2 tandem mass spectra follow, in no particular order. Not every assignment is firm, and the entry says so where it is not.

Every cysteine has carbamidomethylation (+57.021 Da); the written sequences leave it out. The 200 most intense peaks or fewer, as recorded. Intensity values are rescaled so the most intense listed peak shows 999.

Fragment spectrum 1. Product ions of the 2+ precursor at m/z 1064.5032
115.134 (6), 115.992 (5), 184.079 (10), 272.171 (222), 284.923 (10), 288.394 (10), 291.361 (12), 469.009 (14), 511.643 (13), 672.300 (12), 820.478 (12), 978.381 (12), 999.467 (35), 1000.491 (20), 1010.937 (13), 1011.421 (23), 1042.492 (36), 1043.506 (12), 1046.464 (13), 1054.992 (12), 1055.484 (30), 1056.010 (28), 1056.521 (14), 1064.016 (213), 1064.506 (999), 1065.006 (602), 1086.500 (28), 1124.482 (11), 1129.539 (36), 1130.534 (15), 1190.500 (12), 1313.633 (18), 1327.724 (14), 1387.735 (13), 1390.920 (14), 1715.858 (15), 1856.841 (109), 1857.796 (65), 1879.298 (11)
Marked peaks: 272.171: y2; 999.467: y9; 1086.500: y10; 1042.492: b9; 1129.539: b10; 1313.633: b12; 1856.841: b17; 1055.484: precursor-H2O(2+); 1056.010: precursor-NH3(2+); 1064.506: precursor(2+); 1056.521: precursor-NH3(2+) M+1; 1065.006: precursor(2+) M+1; 1130.534: b10 M+1
Sequence: PTQSEEEKLSPSPTTEDPR, 0.60

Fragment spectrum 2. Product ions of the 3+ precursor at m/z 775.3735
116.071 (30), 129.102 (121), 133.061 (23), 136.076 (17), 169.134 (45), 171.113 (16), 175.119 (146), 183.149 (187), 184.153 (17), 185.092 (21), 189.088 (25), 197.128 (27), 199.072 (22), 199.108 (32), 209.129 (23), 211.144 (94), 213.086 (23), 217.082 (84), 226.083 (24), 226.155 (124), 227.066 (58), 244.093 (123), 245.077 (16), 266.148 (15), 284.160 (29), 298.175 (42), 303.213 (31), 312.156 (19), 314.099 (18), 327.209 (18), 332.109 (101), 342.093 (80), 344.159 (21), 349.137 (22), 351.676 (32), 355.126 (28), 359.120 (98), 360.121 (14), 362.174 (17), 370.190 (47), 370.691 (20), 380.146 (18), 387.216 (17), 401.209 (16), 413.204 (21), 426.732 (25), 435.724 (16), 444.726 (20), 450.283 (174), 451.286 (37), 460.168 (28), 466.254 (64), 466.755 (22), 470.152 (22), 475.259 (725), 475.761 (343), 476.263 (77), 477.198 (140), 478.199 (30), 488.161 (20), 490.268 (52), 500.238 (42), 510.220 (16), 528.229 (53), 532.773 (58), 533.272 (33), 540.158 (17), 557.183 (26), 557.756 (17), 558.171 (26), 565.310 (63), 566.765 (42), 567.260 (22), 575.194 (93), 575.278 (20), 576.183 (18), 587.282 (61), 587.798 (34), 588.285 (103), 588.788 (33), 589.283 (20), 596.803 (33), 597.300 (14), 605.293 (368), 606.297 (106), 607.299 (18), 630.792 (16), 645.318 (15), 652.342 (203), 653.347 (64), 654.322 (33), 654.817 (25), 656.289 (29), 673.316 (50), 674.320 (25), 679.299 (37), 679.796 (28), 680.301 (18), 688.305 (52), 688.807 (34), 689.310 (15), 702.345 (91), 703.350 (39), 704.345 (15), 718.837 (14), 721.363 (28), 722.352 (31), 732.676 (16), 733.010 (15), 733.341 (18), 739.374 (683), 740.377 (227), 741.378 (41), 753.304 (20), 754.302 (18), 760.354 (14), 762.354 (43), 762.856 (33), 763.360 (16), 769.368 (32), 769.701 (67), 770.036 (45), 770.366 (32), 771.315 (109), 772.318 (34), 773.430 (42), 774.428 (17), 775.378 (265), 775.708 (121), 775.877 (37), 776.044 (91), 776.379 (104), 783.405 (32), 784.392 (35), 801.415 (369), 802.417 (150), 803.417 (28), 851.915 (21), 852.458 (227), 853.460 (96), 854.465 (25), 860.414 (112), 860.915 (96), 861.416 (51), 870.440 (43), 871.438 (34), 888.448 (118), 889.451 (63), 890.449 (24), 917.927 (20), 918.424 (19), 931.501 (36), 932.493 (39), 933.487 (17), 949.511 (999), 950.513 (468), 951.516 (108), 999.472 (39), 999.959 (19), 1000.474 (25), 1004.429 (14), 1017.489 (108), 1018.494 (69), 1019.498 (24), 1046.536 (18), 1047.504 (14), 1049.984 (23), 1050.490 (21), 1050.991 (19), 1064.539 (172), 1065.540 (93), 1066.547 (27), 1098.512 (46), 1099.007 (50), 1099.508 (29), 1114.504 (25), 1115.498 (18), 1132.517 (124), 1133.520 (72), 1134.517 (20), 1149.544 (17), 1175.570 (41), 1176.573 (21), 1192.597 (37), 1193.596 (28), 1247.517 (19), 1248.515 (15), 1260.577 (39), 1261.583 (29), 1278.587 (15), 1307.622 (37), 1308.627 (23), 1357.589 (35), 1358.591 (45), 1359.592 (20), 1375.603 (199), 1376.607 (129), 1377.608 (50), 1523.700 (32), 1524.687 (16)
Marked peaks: 175.119: y1; 303.213: y2; 450.283: y3; 565.310: y4; 652.342: y5; 739.374: y6; 370.190: y6(2+); 852.458: y7; 426.732: y7(2+); 949.511: y8; 475.259: y8(2+); 1064.539: y9; 532.773: y9(2+); 1192.597: y10; 596.803: y10(2+); 1307.622: y11; 718.837: y12(2+); 1523.700: y13; 762.354: y13(2+); 860.414: y15(2+); 917.927: y16(2+); 1049.984: y18(2+); 1098.512: y19(2+); 732.676: y19(3+); 226.155: b2; 490.268: b4; 605.293: b5; 702.345: b6; 351.676: b6(2+); 801.415: b7; 401.209: b7(2+); 888.448: b8; 444.726: b8(2+); 1017.489: b9; 1132.517: b10; 566.765: b10(2+); 1260.577: b11; 630.792: b11(2+); 1375.603: b12; 688.305: b12(2+); 721.363: y6-H2O; 722.352: y6-NH3; 931.501: y8-H2O; 932.493: y8-NH3; 466.254: y8-H2O(2+); 1046.536: y9-H2O; 1047.504: y9-NH3; 1175.570: y10-NH3; 587.798: y10-H2O(2+); 588.285: y10-NH3(2+); 209.129: b2-NH3; 587.282: b5-H2O; 783.405: b7-H2O; 784.392: b7-NH3; 870.440: b8-H2O; 435.724: b8-H2O(2+); 500.238: b9-H2O(2+); 1114.504: b10-H2O; 557.756: b10-H2O(2+); 1357.589: b12-H2O; 679.299: b12-H2O(2+); 769.368: precursor-H2O(3+); 769.701: precursor-NH3(3+); 775.378: precursor(3+); 169.134: int PV-CO; 171.113: int PT-CO; 183.149: int PL-CO; 185.092: int DP-CO; 189.088: int SE-CO; 197.128: int PV; 199.072: int SE-H2O; 199.108: int PT; 211.144: int PL; 213.086: int DP; 217.082: int SE; 227.066: int ED-H2O; 244.093: int DQ; 245.077: int ED; 266.148: int PVS-H2O; 284.160: int PVS; 298.175: int PLS; 312.156: int DPV; 314.099: int SED-H2O; 332.109: int SED; 344.159: int PTY-H2O; 359.120: int DQD; 362.174: int PTY; 380.146: int TYD; 413.204: int PVSE; 460.168: int SEDQ; 477.198: int PTYD; 488.161: int EDQD; 528.229: int PVSED; 656.289: int PVSEDQ; 673.316: int PTYDPV; 136.076: Y immonium; 184.153: int PL-CO M+1; 360.121: int DQD M+1; 370.691: y6(2+) M+1; 451.286: y3 M+1; 466.755: y8-H2O(2+) M+1; 475.761: y8(2+) M+1; 476.263: y8(2+) M+2; 478.199: int PTYD M+1; 533.272: y9(2+) M+1; 588.788: y10-NH3(2+) M+1; 597.300: y10(2+) M+1; 606.297: b5 M+1; 607.299: b5 M+2; 653.347: y5 M+1; 674.320: int PTYDPV M+1; 679.796: b12-H2O(2+) M+1; 680.301: b12-H2O(2+) M+2; 688.807: b12(2+) M+1; 689.310: b12(2+) M+2; 703.350: b6 M+1; 733.010: y19(3+) M+1; 733.341: y19(3+) M+2; 740.377: y6 M+1; 741.378: y6 M+2; 762.856: y13(2+) M+1; 763.360: y13(2+) M+2; 770.036: precursor-NH3(3+) M+1; 770.366: precursor-NH3(3+) M+2; 775.708: precursor(3+) M+1; 776.044: precursor(3+) M+2; 776.379: precursor(3+) M+3; 802.417: b7 M+1; 803.417: b7 M+2; 853.460: y7 M+1; 854.465: y7 M+2; 860.915: y15(2+) M+1; 861.416: y15(2+) M+2; 871.438: b8-H2O M+1; 889.451: b8 M+1; 890.449: b8 M+2; 918.424: y16(2+) M+1; 950.513: y8 M+1; 951.516: y8 M+2; 1018.494: b9 M+1; 1019.498: b9 M+2; 1050.490: y18(2+) M+1; 1050.991: y18(2+) M+2; 1065.540: y9 M+1; 1066.547: y9 M+2; 1099.007: y19(2+) M+1; 1099.508: y19(2+) M+2; 1115.498: b10-H2O M+1; 1133.520: b10 M+1; 1134.517: b10 M+2; 1176.573: y10-NH3 M+1; 1193.596: y10 M+1; 1261.583: b11 M+1; 1308.627: y11 M+1; 1358.591: b12-H2O M+1; 1359.592: b12-H2O M+2; 1376.607: b12 M+1; 1377.608: b12 M+2
Sequence: KPTYDPVSEDQDPLSSDFKR, 0.99
PTMs: none
Molecular formula: C101H154N26O37
Precursor mass error: +0.8 ppm
Backbone bonds with an ion: 18 of 19
Residues the ladder does not order: T3-Y4

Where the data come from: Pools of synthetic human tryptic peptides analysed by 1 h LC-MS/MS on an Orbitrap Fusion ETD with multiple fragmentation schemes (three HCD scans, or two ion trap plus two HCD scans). Sample details: run type: standard. Fragmentation by HCD. Source: synthetic peptides.